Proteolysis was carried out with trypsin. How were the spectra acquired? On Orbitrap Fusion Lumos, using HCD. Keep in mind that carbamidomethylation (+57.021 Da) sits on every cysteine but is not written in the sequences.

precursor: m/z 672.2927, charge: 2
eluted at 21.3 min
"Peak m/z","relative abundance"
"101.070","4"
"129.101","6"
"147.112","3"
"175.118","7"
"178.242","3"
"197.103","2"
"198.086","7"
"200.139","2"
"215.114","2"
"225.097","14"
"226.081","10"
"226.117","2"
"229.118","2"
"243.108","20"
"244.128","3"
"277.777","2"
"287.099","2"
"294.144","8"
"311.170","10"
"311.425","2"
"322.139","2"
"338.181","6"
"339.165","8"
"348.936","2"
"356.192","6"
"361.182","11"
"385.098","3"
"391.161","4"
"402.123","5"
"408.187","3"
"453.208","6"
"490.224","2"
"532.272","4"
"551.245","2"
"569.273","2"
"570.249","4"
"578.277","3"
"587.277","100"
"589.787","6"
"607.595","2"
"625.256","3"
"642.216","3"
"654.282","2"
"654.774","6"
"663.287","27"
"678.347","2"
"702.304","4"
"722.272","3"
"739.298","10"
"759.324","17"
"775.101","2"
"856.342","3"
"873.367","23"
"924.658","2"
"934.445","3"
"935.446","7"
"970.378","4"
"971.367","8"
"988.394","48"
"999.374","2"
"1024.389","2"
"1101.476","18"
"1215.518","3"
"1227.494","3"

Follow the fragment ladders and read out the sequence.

From precursor m/z 672.2927 and charge 2+, the neutral mass comes to 1342.571 Da.

y ions read from the C-terminal end; the starting point is water plus a proton (19.018):
y1 175.118: +156.100 = R
y ion 361.182: +186.064 = maybe W, or A + D, or E + G; order not shown
y ion 490.224: +129.042 = E
y ion 587.277: +97.053 = P
y ion 702.304: +115.027 = D
y ion 759.324: +57.020 = G
y ion 873.367: +114.043 = N
y ion 988.394: +115.027 = D
y ion 1101.476: +113.082 = L/I
y ion 1215.518: +114.042 = N
Interval from the last y ion to the full peptide (MH+): 128.06 = Q

For the b series, read from the N-terminus and start from a proton (1.007):
b2 243.108: +242.101 = maybe N + Q; order not shown
b3 356.192: +113.084 = L/I

These singly charged ions give only part of the sequence: QNLDNGDPE[gap 186.064]R. L = Leu or Ile.

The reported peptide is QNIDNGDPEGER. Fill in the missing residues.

- GE: calculated 186.064, observed 186.064
The peptide's calculated mass is 1342.575 Da.

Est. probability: 0.99
Marked peaks: y1 +R at 175.118 | y3 +GE at 361.182 | y4 +E at 490.224 | y5 +P at 587.277 | y6 +D at 702.304 | y7 +G at 759.324 | y8 +N at 873.367 | y9 +D at 988.394 | y10 +I at 1101.476 | y10++ at 551.245 | y11 +N at 1215.518 | b2 +QN at 243.108 | b3 +I at 356.192 | y5-NH3 at 570.249 | y8-NH3 at 856.342 | y9-H2O at 970.378 | y9-NH3 at 971.367 | b2-H2O at 225.097 | b2-NH3 at 226.081 | b3-H2O at 338.181 | b3-NH3 at 339.165 | b4-H2O at 453.208 | b6-NH3 at 625.256 | b7-H2O at 739.298 | a1 at 101.070 | a2 at 215.114 | precursor-H2O++ at 663.287 | internal ID at 229.118 | internal DNG at 287.099 | internal DNGD at 402.123